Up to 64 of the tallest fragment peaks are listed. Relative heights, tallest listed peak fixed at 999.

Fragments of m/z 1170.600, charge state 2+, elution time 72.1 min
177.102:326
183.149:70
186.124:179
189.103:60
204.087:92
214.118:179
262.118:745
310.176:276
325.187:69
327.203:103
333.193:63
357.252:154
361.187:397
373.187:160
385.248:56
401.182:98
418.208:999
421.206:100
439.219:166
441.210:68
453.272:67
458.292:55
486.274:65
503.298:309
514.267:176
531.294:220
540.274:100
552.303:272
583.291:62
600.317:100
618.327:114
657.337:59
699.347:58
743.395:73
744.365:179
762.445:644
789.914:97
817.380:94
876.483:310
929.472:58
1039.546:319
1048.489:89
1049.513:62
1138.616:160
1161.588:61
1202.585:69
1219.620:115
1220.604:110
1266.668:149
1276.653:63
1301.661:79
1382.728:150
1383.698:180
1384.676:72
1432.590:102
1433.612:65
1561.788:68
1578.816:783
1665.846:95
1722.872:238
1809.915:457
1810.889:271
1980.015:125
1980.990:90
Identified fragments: y2 +YK 310.176, y3 +E 439.219, y4 +L 552.303, y6 +PI 762.445, y7 +N 876.483, y8 +Y 1039.546, y9 +V 1138.616, y10 +Q 1266.668, y13 +PSQ 1578.816, y13(2+) 789.914, y14 +S 1665.846, y15 +G 1722.872, y16 +S 1809.915, y18 +GI 1980.015, b2 +[+57.0215]-FG 262.118, b3 +V 361.187, b4 +G 418.208, b5 +I 531.294, b6 +S 618.327, b12 1202.585, b13 +V 1301.661, y3-H2O 421.206, y13-NH3 1561.788, b6-H2O 600.317, b7-H2O 657.337, b8-H2O 744.365, a1 177.102, a3 333.193, a5 503.298, precursor-H2O(2+) 1161.588, internal GVG 214.118, internal NPI 325.187, internal GVGI 327.203, internal PSQQ 441.210, internal PILE 453.272
Sequences that fit:
1) [+57.0215]-FGVGISGSPSQQVYNPILEYK 65%
2) another sequence or form 35%

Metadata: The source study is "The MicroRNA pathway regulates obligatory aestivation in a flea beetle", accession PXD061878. The sample was obtained from Psylliodes chrysocephalus. Conditions of this sample: material: whole body, adult females (pool of 4). Proteolytic enzyme: trypsin. Fragmentation by HCD; spectra measured on Q Exactive.